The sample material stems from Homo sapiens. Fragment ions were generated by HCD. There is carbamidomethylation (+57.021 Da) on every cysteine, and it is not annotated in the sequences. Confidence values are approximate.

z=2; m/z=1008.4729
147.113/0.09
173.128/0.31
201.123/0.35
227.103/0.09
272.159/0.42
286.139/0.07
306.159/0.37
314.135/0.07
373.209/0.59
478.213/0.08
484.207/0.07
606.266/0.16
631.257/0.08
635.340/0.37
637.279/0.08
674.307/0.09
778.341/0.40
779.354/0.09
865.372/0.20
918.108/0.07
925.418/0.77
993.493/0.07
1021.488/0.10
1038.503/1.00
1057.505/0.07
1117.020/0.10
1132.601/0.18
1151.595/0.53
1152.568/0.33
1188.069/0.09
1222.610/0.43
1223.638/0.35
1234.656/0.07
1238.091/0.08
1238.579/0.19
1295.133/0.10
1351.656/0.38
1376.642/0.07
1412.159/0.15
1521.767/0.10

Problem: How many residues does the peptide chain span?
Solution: Residue count: 18.

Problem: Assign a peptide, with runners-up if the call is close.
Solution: YTDDGLEAIIFTAQGDMR 99%

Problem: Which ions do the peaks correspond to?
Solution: internal DGL 286.139 | y2 306.159 | y4 478.213 | y5 606.266 | y7 778.341 | b8 865.372 | y8 925.418 | y9-NH3 1021.488 | y9 1038.503 | y10 1151.595 | y11 1222.610 | b11 1238.579 | y12 1351.656 | y14 1521.767